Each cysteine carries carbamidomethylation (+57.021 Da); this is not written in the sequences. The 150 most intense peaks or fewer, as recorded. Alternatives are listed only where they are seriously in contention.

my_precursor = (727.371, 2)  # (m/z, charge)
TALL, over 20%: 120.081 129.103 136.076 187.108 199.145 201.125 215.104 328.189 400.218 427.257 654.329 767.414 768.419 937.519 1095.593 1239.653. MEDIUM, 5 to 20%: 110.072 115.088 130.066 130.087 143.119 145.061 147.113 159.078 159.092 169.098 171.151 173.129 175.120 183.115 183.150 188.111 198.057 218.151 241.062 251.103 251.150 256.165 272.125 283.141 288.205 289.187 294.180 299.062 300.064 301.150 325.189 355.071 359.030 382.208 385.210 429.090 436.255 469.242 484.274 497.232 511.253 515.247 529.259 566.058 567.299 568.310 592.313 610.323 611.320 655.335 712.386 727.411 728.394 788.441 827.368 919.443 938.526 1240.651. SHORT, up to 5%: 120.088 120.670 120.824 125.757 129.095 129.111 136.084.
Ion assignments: 187.108 a2, 767.414 y7, 937.519 y9, 654.329 y6, 120.081 F immonium, 129.103 y1-18, 215.104 b2, 1239.653 y13, 1095.593 y11, 201.125 y2-17, 768.419 y7 13C, 436.255 y4, 938.526 y9 13C, 147.113 y1, 1240.651 y13 13C, 567.299 y5, 655.335 y6 13C, 218.151 y2, 272.125 b3, 130.087 y1-17, 289.187 y3, 188.111 a2 13C, 301.150 VGSG internal, 159.078 GT internal, 145.061 GS internal
First choice: DVGSGTGILSMFAAK
Confidence: 0.99
Competing matches: none found
Formula: C63H104N16O21S; Calculated mass: 1452.7283 Da; Explained intensity: 53%; Bonds covered: 11 of 14; Source protein: Protein arginine N-methyltransferase 8 (PRMT8, Q9NR22); Measured neutral mass: 1452.727 Da; Order not fixed by the main ion series: D1-V2, G5-T6, G7-I8

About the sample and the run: Organism of origin: Homo sapiens. Fragmentation | HCD.